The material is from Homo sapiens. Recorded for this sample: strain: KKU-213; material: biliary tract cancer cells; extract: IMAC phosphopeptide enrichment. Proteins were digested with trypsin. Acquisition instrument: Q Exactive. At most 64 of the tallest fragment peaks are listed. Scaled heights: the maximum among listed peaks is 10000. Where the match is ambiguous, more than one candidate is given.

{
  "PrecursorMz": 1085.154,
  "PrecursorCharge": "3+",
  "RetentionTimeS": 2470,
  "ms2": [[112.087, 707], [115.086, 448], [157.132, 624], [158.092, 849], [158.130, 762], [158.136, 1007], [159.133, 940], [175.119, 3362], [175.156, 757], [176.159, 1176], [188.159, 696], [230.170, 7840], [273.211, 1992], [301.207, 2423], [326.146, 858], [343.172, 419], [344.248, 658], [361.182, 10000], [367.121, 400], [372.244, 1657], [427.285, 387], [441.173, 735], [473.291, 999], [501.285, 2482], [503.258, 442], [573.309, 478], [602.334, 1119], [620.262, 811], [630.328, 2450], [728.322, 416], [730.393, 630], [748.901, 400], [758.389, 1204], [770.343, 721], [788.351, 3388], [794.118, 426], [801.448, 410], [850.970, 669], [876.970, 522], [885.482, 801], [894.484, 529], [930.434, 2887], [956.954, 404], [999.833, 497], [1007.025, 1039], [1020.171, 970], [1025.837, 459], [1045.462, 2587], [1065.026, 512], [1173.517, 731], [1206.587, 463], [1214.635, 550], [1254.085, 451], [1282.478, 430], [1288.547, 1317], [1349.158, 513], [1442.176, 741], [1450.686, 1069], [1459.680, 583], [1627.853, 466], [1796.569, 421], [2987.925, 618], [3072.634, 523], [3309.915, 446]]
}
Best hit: (+229.16)-AAEEQGDDQDS(+79.97)EK(+229.16)S(+79.97)K(+229.16)PAGSDGER, probability 99%
Bond coverage: 14 of 22
Protein's organism: Homo sapiens
Observed mass: 3252.440 Da
Peak assignments: {"y3+": 361.182, "intact tag": 230.170, "y8+": 788.351, "y1+": 175.119, "b7+": 930.434, "b8+": 1045.462, "b3+": 501.285, "b4+": 630.328, "b1+": 301.207, "a1+": 273.211, "b2+": 372.244, "b10+": 1288.547, "b5+": 758.389, "a4+": 602.334, "a3+": 473.291, "y1-NH3+": 158.092, "y6+": 620.262, "b9+": 1173.517, "y8-H2O+": 770.343, "R-NH3 immonium": 112.087, "y12-H3PO4++": 850.970, "a2+": 344.248, "a5+": 730.393, "y10-H3PO4+": 1214.635, "y9++": 573.309, "y3-H2O+": 343.172}